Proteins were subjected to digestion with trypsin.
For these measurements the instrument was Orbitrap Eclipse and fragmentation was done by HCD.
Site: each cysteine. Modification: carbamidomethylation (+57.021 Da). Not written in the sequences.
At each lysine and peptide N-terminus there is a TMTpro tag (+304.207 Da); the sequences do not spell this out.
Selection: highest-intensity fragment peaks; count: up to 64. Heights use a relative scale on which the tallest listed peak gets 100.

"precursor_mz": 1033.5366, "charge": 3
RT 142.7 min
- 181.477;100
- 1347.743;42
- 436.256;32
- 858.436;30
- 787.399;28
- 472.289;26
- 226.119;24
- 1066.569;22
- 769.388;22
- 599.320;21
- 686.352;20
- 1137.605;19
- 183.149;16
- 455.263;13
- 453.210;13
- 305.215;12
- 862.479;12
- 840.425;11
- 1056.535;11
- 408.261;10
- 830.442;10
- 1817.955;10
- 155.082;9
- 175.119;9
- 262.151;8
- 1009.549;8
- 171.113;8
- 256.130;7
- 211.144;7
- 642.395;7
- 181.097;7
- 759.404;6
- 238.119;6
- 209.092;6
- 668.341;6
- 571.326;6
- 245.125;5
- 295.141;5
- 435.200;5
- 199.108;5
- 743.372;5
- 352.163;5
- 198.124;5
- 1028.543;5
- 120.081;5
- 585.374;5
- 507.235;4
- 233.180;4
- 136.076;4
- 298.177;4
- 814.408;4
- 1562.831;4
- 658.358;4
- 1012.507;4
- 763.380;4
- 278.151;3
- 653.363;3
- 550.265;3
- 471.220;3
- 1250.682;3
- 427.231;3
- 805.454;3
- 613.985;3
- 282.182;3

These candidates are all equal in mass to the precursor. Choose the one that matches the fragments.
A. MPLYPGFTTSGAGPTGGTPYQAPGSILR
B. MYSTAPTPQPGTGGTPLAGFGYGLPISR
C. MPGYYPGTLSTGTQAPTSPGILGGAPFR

B
b and y ions matched: 3 for A, 20 for B and 2 for C.

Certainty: very high, 99%
Fragment matches: 1347.74 y13; 436.26 b1; 858.44 b5; 787.40 b4; 472.29 y4; 226.12 PQ internal; 1066.57 y10; 769.39 b4-H2O; 599.32 b2; 686.35 b3; 1137.61 y11; 183.15 PL-CO internal; 455.26 y4-NH3; 305.22 tag ion; 862.48 y8; 840.43 b5-H2O; 1056.54 b7; 408.26 a1; 830.44 a5; 1817.96 y19; 155.08 PG internal; 175.12 y1; 262.15 y2; 1009.55 y9; 171.11 GL internal; 256.13 PGT internal; 211.14 PL internal; 642.40 y6; 181.10 PT-H2O internal; 759.40 a4; 238.12 PGT-H2O internal; 668.34 b3-H2O; 571.33 a2; 245.13 y2-NH3; 199.11 PT internal; 198.12 PQ-CO internal; 1028.54 a7; 120.08 imm F; 585.37 y5; 136.08 imm Y; 298.18 PIS internal; 1562.83 y16; 658.36 a3; 471.22 PGTGGT internal; 1250.68 y12; 805.45 y7; 282.18 PLA internal